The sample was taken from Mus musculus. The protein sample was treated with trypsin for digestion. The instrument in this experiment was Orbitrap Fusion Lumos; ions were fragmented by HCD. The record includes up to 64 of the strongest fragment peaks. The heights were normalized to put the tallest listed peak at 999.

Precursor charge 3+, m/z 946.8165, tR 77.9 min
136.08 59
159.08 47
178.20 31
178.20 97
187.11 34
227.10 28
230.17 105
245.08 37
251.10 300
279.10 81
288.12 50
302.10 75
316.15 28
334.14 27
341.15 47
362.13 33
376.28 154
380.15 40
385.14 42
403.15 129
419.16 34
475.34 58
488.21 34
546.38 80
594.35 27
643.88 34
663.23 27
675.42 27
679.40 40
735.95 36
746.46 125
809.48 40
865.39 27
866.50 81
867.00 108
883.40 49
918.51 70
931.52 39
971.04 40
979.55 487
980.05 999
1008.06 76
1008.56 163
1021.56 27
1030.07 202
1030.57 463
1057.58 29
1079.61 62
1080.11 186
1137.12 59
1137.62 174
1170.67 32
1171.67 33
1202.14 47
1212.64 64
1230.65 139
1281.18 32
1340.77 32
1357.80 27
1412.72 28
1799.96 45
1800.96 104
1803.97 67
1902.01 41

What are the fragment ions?
376.28,y1
475.34,y2
546.38,y3
675.42,y4
746.46,y5
918.51,y7
594.35,y9(2+)
643.88,y10(2+)
1357.80,y11
679.40,y11(2+)
735.95,y12(2+)
809.48,y13(2+)
866.50,y14(2+)
979.55,y16(2+)
1030.07,y17(2+)
1079.61,y18(2+)
1137.12,y19(2+)
279.10,b2
380.15,b3
1057.58,y8-17
1170.67,y9-17
1340.77,y11-17
971.04,y16-17(2+)
1021.56,y17-17(2+)
362.13,b3-18
419.16,b4-18
663.23,b6-18
251.10,a2
288.12,int TGE
302.10,int GED
316.15,int DVT
341.15,int PEN
403.15,int TGED
488.21,int PENF
136.08,imm. Y
230.17,tag ion
867.00,y14(2+) isotope
980.05,y16(2+) isotope
1030.57,y17(2+) isotope
1171.67,y9-17 isotope

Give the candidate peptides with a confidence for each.
DYTGEDVTPENFLAVLRGDAEAVK(tmt) (secure, 99%)

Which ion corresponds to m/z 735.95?
m/z 735.95 is y12(2+): the last 12 residues (LAVLRGDAEAVK), charge 2+.